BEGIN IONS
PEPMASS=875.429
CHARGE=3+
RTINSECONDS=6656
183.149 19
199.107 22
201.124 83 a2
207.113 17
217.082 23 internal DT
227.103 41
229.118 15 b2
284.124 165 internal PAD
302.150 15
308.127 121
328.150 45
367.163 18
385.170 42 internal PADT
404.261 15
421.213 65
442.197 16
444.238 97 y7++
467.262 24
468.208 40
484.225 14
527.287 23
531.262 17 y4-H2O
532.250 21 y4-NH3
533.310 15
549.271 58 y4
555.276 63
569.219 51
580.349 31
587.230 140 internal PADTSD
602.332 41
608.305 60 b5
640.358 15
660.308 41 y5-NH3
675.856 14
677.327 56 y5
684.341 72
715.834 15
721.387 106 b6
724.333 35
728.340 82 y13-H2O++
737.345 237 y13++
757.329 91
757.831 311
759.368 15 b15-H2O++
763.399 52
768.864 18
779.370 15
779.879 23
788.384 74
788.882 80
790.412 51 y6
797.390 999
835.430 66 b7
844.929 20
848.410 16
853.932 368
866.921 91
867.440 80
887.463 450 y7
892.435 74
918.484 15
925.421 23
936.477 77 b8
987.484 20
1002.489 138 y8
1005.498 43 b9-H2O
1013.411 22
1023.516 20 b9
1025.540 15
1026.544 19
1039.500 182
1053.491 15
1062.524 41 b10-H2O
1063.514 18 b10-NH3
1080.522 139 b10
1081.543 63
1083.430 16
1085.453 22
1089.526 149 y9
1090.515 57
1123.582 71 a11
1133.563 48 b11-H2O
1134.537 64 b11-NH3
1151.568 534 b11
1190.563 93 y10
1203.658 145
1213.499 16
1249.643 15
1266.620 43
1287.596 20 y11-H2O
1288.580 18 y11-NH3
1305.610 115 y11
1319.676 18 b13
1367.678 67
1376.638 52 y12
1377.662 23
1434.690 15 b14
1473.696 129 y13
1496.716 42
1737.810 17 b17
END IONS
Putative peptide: DIIEHLNTSGAPADTSDPLQQ(deam)IC(cam)K, 98%
PTMs: deamidation on Q21 and carbamidomethylation on C23
Chemical formula: C110H178N30O42S
Calculated monoisotopic mass: 2623.2436 Da
Intensity explained: 48%
From protein: Nuclear pore glycoprotein p62 (NUP62, P37198)
Residues: 453-476
Organism: Homo sapiens

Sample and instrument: The sample was sourced from Homo sapiens. Conditions of this sample: run type: fraction series; material: cell lysate tryptic digest; method: 2D SCX-RP UHPLC-MS/MS, long gradients; fraction: SCX 20 mM salt step. Digestion enzyme: trypsin. Which fragmentation method? HCD.